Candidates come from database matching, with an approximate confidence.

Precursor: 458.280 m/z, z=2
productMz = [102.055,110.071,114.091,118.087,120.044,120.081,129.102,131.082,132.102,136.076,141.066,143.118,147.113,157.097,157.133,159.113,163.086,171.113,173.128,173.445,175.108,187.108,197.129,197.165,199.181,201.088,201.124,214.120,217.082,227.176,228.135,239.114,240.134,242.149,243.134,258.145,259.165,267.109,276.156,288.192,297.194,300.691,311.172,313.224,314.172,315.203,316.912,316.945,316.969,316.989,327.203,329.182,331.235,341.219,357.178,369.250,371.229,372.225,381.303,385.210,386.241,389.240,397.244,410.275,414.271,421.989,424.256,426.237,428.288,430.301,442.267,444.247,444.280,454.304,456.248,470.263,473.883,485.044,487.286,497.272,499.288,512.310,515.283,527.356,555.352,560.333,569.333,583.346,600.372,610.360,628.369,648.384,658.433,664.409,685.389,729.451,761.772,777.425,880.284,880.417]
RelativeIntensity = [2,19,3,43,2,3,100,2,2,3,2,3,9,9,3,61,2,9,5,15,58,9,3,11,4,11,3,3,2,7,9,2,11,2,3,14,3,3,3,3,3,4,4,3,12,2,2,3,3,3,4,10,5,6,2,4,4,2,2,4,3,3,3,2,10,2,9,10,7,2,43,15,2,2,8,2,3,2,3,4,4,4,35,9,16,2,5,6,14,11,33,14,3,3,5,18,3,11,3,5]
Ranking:
1. SVKEAIIGV: 99%
PTMs: none
Matched intensity: 49%
Cleavages seen: 7 of 8
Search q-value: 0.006
Protein match: Myocardin-related transcription factor B (MRTFB, Q9ULH7)
Precursor neutral mass: 914.545 Da
Residues the ladder does not order: S1-V2
Peak identities: 118.087: y1 +V | 175.108: y2 +G | 288.192: y3 +I | 729.451: y7 | 187.108: b2 +SV | 315.203: b3 +K | 444.247: b4 +E | 515.283: b5 +A | 258.145: b5++ | 628.369: b6 +I | 371.229: b7++ +I | 157.097: y2-H2O | 583.346: y6-H2O | 297.194: b3-H2O | 426.237: b4-H2O | 497.272: b5-H2O | 610.360: b6-H2O | 159.113: a2 | 487.286: a5 | 600.372: a6 | 311.172: internal KEA-H2O | 314.172: internal EAI | 329.182: internal KEA | 442.267: internal KEAI | 102.055: immonium E

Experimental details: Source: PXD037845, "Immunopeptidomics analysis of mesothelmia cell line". Taxonomy: Homo sapiens. Protease treatment was omitted before the peptides were measured. Spectra from Orbitrap Fusion.